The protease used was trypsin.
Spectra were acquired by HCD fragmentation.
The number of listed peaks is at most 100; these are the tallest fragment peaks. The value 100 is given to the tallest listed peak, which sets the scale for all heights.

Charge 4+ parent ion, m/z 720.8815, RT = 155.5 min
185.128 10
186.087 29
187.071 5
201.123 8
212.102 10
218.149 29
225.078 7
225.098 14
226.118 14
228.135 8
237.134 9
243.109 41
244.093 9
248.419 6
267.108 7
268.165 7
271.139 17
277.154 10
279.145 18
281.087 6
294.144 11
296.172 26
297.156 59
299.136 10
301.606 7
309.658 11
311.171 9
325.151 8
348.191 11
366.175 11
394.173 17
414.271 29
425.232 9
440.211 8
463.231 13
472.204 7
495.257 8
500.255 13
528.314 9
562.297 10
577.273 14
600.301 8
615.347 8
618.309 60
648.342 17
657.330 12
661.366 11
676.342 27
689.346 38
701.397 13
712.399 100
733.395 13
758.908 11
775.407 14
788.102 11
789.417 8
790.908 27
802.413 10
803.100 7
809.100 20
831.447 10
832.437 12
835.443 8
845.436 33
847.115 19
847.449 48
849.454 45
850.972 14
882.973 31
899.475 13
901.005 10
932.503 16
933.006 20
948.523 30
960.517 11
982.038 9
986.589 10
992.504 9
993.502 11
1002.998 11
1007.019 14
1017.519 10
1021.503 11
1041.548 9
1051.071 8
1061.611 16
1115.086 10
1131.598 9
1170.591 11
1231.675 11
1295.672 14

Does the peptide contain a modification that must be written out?
Yes, it has oxidation on M18.

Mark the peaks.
[(218.149, "y2 +AK"), (414.271, "y4 +PV"), (528.314, "y5 +N"), (615.347, "y6 +S"), (712.399, "y7 +P"), (849.454, "y8 +H"), (425.232, "y8++"), (948.523, "y9 +V"), (1061.611, "y10 +I"), (1295.672, "y12 +SM(+15.99)"), (648.342, "y12++"), (733.395, "y14++ +GL"), (790.908, "y15++ +D"), (847.449, "y16++ +L"), (882.973, "y17++ +A"), (932.503, "y18++ +V"), (982.038, "y19++ +V"), (1115.086, "y21++ +EH"), (809.100, "y23+++ +PV"), (847.115, "y24+++ +N"), (186.087, "b2 +AN"), (243.109, "b3 +G"), (1017.519, "b10"), (201.123, "y2-NH3"), (348.191, "y7-NH3++"), (831.447, "y8-H2O"), (832.437, "y8-NH3"), (1231.675, "y12-CH4SO"), (701.397, "y14-CH4SO++"), (758.908, "y15-CH4SO++"), (850.972, "y17-CH4SO++"), (225.098, "b3-H2O"), (325.151, "b4-NH3"), (500.255, "b10-H2O++"), (1170.591, "b12-NH3"), (185.128, "int AL"), (212.102, "int NP"), (237.134, "int HV"), (267.108, "int EH"), (268.165, "int PVA"), (271.139, "int NGV"), (299.136, "int PSN"), (311.171, "int VNP"), (366.175, "int VEH"), (440.211, "int NPVE"), (463.231, "int PVEH"), (495.257, "int PSNPV"), (562.297, "int PVEHV"), (661.366, "int PVEHVV"), (933.006, "y18++ isotope")]

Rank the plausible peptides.
ANGVNPVEHVVALDGLSM(+15.99)IVHPSNPVAK
ID confidence: high, 99%
Could also be: none found

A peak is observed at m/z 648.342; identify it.
At m/z 648.342 the ion is y12++, which denotes the last 12 residues (SMIVHPSNPVAK), charge 2+.

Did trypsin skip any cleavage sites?
Count: 0.